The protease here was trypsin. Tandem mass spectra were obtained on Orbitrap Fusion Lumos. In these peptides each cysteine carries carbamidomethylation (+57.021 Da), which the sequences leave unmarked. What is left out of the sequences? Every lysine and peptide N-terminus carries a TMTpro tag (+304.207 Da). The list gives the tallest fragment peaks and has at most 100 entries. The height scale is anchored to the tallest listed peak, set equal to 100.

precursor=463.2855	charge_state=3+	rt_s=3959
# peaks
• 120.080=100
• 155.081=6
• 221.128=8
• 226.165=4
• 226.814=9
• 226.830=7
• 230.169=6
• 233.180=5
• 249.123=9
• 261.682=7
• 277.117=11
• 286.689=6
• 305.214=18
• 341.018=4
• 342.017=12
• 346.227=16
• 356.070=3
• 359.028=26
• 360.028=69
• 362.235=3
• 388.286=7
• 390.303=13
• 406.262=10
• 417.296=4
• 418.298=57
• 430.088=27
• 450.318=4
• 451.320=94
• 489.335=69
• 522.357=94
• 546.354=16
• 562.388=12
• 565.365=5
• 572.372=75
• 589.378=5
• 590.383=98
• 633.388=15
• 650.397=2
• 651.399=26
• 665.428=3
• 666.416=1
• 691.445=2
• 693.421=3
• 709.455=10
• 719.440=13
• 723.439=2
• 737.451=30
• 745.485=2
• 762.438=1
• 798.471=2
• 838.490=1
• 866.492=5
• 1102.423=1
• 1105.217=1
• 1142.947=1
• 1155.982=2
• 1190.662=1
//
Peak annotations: 120.080 is F immonium | 590.383 is b3 | 451.320 is y1 | 522.357 is y2 | 572.372 is b3-H2O | 489.335 is b2 | 418.298 is b1 | 737.451 is b4 | 651.399 is y3 | 305.214 is tag ion | 633.388 is y3-H2O | 719.440 is b4-H2O | 390.303 is a1 | 562.388 is a3 | 277.117 is int FE | 709.455 is a4 | 249.123 is int TF | 221.128 is int TF-CO | 261.682 is y2²⁺ | 866.492 is b5 | 226.165 is y1²⁺ | 798.471 is y4
Plausible peptides:
1. LATFEAK, 98%
Formula: C52[13C]14H108N10[15N]4O17
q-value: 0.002